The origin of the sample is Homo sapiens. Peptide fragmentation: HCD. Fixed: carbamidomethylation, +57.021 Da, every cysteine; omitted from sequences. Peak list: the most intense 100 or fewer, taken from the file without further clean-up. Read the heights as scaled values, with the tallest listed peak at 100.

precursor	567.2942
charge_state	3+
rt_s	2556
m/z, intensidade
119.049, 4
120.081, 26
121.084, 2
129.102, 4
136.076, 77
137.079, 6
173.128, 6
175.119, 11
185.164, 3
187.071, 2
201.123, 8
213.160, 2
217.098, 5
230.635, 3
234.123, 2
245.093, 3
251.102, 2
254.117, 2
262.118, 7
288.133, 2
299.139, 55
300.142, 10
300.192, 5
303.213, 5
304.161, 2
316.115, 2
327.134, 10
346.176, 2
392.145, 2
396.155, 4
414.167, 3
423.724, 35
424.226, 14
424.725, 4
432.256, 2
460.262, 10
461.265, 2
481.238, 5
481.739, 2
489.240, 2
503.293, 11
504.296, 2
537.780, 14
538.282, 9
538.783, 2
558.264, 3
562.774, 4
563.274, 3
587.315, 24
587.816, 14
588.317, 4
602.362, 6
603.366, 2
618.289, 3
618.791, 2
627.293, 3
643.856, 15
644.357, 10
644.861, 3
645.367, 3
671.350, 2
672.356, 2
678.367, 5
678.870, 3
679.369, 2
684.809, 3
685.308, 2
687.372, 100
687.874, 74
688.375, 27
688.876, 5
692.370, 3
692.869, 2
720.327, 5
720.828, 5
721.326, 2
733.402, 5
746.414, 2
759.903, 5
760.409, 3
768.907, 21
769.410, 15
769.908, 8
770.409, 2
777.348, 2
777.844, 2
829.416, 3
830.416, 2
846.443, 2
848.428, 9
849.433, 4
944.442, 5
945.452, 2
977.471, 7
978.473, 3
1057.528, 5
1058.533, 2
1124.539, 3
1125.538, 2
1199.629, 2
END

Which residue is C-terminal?
Arginine, i.e. R.

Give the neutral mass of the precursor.
The calculation (m/z − 1.00728) × 3 returns 1698.861 Da.

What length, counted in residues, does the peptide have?
14 amino acid residues.

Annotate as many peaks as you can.
175.119: y1, 304.161: y2, 460.262: y3, 230.635: y3(2+), 846.443: y7, 423.724: y7(2+), 481.238: y8(2+), 537.780: y9(2+), 587.315: y10(2+), 643.856: y11(2+), 687.372: y12(2+), 768.907: y13(2+), 327.134: b2, 414.167: b3, 558.264: y4-17, 671.350: y5-17, 829.416: y7-17, 944.442: y8-17, 1057.528: y9-17, 678.367: y12-18(2+), 759.903: y13-18(2+), 396.155: b3-18, 299.139: a2, 173.128: internal SL-28, 185.164: internal LV-28, 201.123: internal SL, 213.160: internal LV, 251.102: internal YS, 300.192: internal SLV, 136.076: Imm-Y, 137.079: Imm-Y iso1, 300.142: a2 iso1, 424.226: y7(2+) iso1, 424.725: y7(2+) iso2, 461.265: y3 iso1, 481.739: y8(2+) iso1, 538.282: y9(2+) iso1, 538.783: y9(2+) iso2, 587.816: y10(2+) iso1, 588.317: y10(2+) iso2, 644.357: y11(2+) iso1, 644.861: y11(2+) iso2, 645.367: y11(2+) iso3, 678.870: y12-18(2+) iso1, 679.369: y12-18(2+) iso2, 687.874: y12(2+) iso1, 688.375: y12(2+) iso2, 688.876: y12(2+) iso3, 760.409: y13-18(2+) iso1, 769.410: y13(2+) iso1, 769.908: y13(2+) iso2, 770.409: y13(2+) iso3, 830.416: y7-17 iso1, 945.452: y8-17 iso1, 1058.533: y9-17 iso1

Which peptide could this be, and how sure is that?
1. YYSLVLDSALDRER | 99%

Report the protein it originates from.
Protocadherin alpha-10 (PCDHA10, Q9Y5I2), residues 403 to 416; the same sequence is also encoded elsewhere (other genes: 1).

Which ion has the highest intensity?
mz=687.372; ion=y12(2+); description=the last 12 residues (SLVLDSALDRER), charge 2+

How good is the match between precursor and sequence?
Theoretical m/z = 567.2932, thus error = +1.8 ppm.